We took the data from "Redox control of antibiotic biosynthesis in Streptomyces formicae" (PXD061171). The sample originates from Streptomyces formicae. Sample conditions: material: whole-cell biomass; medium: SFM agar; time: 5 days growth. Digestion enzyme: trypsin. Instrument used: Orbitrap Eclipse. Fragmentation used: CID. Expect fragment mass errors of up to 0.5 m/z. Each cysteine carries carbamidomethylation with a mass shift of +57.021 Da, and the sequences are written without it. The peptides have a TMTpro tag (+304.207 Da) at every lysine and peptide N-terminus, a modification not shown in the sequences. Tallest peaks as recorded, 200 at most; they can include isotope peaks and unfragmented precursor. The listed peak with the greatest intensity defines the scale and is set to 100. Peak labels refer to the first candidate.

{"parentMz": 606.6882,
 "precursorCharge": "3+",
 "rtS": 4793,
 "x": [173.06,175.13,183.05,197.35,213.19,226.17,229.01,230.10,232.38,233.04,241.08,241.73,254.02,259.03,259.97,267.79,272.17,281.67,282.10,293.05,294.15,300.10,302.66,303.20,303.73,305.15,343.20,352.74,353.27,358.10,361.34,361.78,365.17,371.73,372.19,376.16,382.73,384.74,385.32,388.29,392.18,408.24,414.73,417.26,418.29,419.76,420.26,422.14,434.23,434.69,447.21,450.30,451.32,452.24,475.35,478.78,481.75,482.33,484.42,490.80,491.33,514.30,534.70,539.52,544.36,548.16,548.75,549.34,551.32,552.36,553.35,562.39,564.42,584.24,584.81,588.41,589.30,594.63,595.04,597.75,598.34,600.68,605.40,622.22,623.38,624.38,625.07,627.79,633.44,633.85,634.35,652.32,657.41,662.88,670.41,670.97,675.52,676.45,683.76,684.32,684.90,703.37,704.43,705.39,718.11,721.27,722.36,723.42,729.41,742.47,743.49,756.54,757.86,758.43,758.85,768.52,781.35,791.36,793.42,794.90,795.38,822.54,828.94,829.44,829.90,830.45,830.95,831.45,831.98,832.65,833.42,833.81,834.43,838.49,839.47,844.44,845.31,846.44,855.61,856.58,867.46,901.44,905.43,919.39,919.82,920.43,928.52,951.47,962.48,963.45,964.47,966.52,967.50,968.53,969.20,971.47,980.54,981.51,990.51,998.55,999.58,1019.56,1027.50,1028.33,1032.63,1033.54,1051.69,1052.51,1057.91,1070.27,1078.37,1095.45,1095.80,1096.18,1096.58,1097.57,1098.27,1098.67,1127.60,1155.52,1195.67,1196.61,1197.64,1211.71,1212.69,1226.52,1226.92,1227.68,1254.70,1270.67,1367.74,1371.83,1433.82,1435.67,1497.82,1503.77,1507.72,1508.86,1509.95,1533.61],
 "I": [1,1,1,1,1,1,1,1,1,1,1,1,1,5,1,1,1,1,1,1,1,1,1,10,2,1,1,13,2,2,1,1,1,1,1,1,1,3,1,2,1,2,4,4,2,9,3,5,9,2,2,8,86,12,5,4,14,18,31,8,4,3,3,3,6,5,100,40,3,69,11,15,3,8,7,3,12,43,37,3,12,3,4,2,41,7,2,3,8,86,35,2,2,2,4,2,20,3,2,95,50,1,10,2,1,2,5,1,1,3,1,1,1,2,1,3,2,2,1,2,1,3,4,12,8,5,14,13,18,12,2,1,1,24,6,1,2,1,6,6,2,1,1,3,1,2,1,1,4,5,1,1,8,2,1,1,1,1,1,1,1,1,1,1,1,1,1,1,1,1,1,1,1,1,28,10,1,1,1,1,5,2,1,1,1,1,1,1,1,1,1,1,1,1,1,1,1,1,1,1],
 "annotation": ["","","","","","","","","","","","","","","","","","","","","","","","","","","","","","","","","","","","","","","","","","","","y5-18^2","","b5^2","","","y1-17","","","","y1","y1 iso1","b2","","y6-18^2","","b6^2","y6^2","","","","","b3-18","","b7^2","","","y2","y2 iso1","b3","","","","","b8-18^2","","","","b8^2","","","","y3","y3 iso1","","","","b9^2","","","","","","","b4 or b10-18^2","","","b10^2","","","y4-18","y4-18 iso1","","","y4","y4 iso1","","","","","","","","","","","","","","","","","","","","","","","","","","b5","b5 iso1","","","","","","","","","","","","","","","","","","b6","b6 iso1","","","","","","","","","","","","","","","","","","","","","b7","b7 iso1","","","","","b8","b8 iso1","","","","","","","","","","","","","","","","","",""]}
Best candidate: GLSLYEEVATK
Confidence: 0.99
Other contenders: none close
Chemical formula: C70[13C]14H138N14[15N]4O25
Monoisotopic mass: 1817.0432 Da
Mass error: -0.2 ppm
Intensity explained: 57%
Backbone bonds with an ion: 8 of 10
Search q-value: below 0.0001
Protein: Carbamoyl phosphate synthase small chain (carA, A0A291Q454)
Organism: Streptomyces formicae